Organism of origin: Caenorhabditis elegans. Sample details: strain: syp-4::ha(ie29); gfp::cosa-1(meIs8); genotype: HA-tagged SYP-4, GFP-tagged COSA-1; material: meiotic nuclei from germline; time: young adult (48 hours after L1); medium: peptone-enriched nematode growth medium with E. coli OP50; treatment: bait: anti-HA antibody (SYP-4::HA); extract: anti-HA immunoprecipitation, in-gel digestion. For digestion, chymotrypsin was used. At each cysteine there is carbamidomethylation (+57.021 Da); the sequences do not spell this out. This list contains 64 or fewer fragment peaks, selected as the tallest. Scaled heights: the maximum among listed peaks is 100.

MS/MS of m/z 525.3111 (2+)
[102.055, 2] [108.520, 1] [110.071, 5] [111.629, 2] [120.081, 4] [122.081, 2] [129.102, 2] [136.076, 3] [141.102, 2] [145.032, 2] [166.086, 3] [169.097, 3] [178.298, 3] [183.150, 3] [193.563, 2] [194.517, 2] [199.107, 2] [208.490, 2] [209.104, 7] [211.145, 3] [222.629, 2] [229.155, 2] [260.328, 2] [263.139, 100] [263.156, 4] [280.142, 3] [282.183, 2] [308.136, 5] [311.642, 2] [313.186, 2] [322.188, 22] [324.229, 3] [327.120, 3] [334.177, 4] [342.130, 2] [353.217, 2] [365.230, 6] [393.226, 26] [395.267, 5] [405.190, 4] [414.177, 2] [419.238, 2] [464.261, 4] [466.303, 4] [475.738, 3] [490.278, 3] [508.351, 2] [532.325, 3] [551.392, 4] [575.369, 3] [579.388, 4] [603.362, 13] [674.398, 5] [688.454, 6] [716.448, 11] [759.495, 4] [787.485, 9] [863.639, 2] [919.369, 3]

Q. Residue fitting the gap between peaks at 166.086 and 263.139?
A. That is a gap of 97.053, so it matches proline (P) (residue mass 97.053).

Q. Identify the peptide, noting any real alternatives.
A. LAHAPILAPF
ID confidence: 0.99
Other possibilities: nothing close

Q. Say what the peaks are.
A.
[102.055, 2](unassigned) [108.520, 1](unassigned) [110.071, 5](imm(H)) [111.629, 2](unassigned) [120.081, 4](imm(F)) [122.081, 2](unassigned) [129.102, 2](unassigned) [136.076, 3](unassigned) [141.102, 2](internal AP-CO) [145.032, 2](unassigned) [166.086, 3](y1) [169.097, 3](internal AP) [178.298, 3](unassigned) [183.150, 3](internal PI-CO) [193.563, 2](unassigned) [194.517, 2](unassigned) [199.107, 2](unassigned) [208.490, 2](unassigned) [209.104, 7](internal AH) [211.145, 3](internal PI) [222.629, 2](unassigned) [229.155, 2](unassigned) [260.328, 2](unassigned) [263.139, 100](y2) [263.156, 4](unassigned) [280.142, 3](internal AHA) [282.183, 2](internal API) [308.136, 5](unassigned) [311.642, 2](unassigned) [313.186, 2](unassigned) [322.188, 22](b3) [324.229, 3](internal PIL) [327.120, 3](unassigned) [334.177, 4](y3) [342.130, 2](unassigned) [353.217, 2](unassigned) [365.230, 6](a4) [393.226, 26](b4) [395.267, 5](internal APIL) [405.190, 4](unassigned) [414.177, 2](unassigned) [419.238, 2](internal HAPI) [464.261, 4](unassigned) [466.303, 4](unassigned) [475.738, 3](unassigned) [490.278, 3](b5) [508.351, 2](unassigned) [532.325, 3](unassigned) [551.392, 4](unassigned) [575.369, 3](a6) [579.388, 4](unassigned) [603.362, 13](b6) [674.398, 5](unassigned) [688.454, 6](a7) [716.448, 11](b7) [759.495, 4](unassigned) [787.485, 9](b8) [863.639, 2](unassigned) [919.369, 3](unassigned)